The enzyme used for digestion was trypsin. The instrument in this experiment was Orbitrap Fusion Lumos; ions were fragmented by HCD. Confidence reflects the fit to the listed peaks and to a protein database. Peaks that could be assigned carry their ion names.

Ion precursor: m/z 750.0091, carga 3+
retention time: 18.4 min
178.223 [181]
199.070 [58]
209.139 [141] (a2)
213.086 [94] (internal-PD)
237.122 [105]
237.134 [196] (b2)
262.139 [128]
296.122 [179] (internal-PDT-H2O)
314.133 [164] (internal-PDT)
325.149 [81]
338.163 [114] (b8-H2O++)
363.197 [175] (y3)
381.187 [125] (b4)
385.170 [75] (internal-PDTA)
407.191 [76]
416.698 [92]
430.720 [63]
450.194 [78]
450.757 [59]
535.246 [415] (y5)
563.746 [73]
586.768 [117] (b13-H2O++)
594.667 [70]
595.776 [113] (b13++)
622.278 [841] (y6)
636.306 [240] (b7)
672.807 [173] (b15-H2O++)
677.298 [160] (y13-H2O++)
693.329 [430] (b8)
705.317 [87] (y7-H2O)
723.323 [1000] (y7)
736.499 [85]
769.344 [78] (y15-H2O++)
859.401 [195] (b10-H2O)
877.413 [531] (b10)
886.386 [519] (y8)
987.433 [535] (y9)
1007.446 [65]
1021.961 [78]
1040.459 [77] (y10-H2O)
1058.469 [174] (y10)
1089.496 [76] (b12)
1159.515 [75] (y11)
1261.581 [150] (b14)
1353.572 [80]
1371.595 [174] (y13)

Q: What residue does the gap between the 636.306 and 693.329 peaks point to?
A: A residue mass of 57.021, that of glycine (G), matches the observed gap of 57.023.

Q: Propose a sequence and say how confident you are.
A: HVSGPGTGPSPDTATYTSGDRTS
Estimated probability: 0.99

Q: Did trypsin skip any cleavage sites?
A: 1 (after R21).

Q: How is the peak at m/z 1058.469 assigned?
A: Peak at m/z 1058.469, assigned y10: the last 10 residues (ATYTSGDRTS), charge 1+.

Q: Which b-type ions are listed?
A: b2, b4, b7, b8, b10, b12, b13 and b14.